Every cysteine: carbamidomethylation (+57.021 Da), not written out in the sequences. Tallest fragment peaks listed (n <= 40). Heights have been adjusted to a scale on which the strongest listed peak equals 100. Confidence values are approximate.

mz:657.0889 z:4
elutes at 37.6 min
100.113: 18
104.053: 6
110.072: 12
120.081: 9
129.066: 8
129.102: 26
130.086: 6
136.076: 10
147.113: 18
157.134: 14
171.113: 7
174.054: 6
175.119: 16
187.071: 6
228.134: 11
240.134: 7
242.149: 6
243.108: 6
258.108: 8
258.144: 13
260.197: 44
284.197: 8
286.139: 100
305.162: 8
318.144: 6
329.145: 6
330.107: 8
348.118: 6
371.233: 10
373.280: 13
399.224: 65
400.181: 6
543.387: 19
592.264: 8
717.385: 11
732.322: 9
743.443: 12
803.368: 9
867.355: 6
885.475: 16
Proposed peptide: EKLSSMPVGGGGAVAAADAAPAAAAGGDKK
Probability: 60%
Precursor neutral mass: 2624.326 Da
Peak annotations: y1-H2O = 129.10 | y1 = 147.11 | y10 = 885.48 | b2 = 258.14 | y8 = 717.39 | b3 = 371.23 | b2-H2O = 240.13 | y1-NH3 = 130.09 | immonium M = 104.05

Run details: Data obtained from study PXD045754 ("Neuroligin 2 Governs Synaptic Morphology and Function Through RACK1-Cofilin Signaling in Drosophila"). Organism of origin: Drosophila melanogaster. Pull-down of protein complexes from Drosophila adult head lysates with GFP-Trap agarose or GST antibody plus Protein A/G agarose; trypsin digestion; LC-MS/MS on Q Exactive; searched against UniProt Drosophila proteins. Sample conditions: extract: affinity pull-down. Digestion protease: trypsin. Fragmentation was carried out by HCD, with Q Exactive as the instrument.